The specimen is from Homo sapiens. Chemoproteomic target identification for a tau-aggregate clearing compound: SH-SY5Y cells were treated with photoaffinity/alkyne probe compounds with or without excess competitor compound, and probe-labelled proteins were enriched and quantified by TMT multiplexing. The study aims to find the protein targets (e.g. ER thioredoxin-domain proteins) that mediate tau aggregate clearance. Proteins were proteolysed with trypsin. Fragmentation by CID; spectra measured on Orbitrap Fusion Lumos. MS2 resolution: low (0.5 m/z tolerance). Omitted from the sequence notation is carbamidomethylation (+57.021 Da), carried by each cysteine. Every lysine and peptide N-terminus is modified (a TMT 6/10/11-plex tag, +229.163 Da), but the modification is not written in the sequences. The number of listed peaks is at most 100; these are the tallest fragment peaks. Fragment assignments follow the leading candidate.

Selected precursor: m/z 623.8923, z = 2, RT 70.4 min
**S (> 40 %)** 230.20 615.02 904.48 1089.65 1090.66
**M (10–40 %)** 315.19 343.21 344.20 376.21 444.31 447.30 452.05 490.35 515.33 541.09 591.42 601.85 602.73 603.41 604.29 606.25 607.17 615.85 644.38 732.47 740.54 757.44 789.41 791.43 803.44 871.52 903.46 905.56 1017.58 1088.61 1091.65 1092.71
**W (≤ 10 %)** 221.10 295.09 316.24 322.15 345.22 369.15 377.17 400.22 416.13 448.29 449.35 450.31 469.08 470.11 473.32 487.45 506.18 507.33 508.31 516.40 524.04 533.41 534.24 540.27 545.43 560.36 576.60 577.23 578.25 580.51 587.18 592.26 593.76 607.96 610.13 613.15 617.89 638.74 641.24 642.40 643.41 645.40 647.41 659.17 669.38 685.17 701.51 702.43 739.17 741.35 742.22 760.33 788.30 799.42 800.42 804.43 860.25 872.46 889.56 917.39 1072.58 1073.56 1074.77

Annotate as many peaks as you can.
376.21 -> y1, 490.35 -> y2, 603.41 -> y3, 732.47 -> y4, 803.44 -> y5, 904.48 -> y6, 343.21 -> b1, 444.31 -> b2, 515.33 -> b3, 644.38 -> b4, 757.44 -> b5, 871.52 -> b6, 473.32 -> y2-NH3, 315.19 -> a1, 615.02 -> precursor-H2O(2+), 377.17 -> y1 13C, 516.40 -> b3 13C, 604.29 -> y3 13C, 645.40 -> b4 13C, 804.43 -> y5 13C, 872.46 -> b6 13C, 905.56 -> y6 13C

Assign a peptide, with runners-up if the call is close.
* ITAELNK (confidence 99%)

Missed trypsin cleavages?
Count: 0.